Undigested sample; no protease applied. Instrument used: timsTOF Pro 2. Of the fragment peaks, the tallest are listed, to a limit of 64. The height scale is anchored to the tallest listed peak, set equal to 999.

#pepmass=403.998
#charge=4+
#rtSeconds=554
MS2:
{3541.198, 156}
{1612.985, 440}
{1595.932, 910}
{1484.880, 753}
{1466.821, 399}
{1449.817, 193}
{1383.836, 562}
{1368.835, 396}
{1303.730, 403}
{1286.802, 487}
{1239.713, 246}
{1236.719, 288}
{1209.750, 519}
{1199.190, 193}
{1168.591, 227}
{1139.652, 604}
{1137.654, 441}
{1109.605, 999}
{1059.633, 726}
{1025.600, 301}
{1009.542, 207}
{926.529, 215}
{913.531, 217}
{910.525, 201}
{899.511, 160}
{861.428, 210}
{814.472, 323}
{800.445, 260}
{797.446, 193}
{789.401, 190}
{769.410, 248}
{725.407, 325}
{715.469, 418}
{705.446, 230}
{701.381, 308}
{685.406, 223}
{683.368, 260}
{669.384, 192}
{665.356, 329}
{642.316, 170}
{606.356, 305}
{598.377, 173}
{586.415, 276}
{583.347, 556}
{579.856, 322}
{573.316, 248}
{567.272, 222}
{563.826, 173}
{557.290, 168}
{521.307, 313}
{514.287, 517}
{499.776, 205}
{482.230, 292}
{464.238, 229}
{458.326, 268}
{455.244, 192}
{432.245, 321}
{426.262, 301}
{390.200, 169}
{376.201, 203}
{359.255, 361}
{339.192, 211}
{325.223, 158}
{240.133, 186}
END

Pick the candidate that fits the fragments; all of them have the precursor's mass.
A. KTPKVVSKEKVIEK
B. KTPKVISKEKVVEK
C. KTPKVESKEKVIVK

Result: C, KTPKVESKEKVIVK. Match counts for b and y ions: 5 for A, 5 for B and 10 for C.

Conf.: 99%
Assigned peaks: 325.223 (PKV internal) | 359.255 (y3+) | 426.262 (TPKV internal) | 458.326 (y4+) | 514.287 (b9++) | 521.307 (y9-H2O++) | 579.856 (y10++) | 586.415 (y5+) | 669.384 (PKVESK internal) | 715.469 (y6+) | 725.407 (b13-NH3++) | 913.531 (y8-NH3+) | 1009.542 (b9-H2O+) | 1059.633 (y9+) | 1137.654 (b10-H2O+) | 1236.719 (b11-H2O+) | 1286.802 (y11+) | 1383.836 (y12+) | 1449.817 (b13-NH3+) | 1466.821 (b13+) | 1484.880 (y13+) | 1612.985 (p+)